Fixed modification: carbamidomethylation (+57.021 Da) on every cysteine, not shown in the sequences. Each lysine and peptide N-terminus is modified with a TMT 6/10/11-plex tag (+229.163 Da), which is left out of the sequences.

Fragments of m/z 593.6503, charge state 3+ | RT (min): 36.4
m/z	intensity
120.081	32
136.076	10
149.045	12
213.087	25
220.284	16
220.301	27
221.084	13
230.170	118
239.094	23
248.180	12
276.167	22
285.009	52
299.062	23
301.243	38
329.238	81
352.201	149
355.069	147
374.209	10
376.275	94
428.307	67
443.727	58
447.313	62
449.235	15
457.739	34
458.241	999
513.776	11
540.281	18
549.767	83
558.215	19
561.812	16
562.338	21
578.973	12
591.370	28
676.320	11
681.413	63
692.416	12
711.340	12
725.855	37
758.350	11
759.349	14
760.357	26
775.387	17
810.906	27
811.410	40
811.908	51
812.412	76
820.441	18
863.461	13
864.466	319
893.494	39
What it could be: {"VVYTGDPDSFAK with a sodium ion in place of a proton (+21.982 Da); the site is not settled": "good, 90%"}
Protein match: 2-amino-3,7-dideoxy-D-threo-hept-6-ulosonate synthase (DQK91_05050, A0A6P1ZKA1); Organism: Oceanidesulfovibrio marinus; Measured neutral mass: 1777.929 Da
Fragment matches: 458.241 [y6^2+] | 864.466 [b6] | 230.170 [cleaved tag] | 376.275 [y1] | 329.238 [b1] | 428.307 [b2] | 681.413 [y4] | 447.313 [y2] | 301.243 [a1] | 725.855 [y11^2+] | 120.081 [immonium F] | 591.370 [b3] | 213.087 [DP internal] | 449.235 [y6-18^2+] | 692.416 [b4] | 676.320 [y10^2+] | 136.076 [immonium Y]

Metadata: The sample originates from Oceanidesulfovibrio marinus. Cells lysed by sonication in 8 M urea; reduced, alkylated, trypsin digested; TMT labelled, pooled; high-pH reverse-phase fractionation; nanoLC-MS/MS on Q Exactive Plus, NSI positive mode, data-dependent acquisition. Sample conditions: run type: fraction series; strain: CS1; material: cells. The enzyme used for digestion was trypsin. The instrument was Q Exactive Plus, and the fragmentation method was HCD.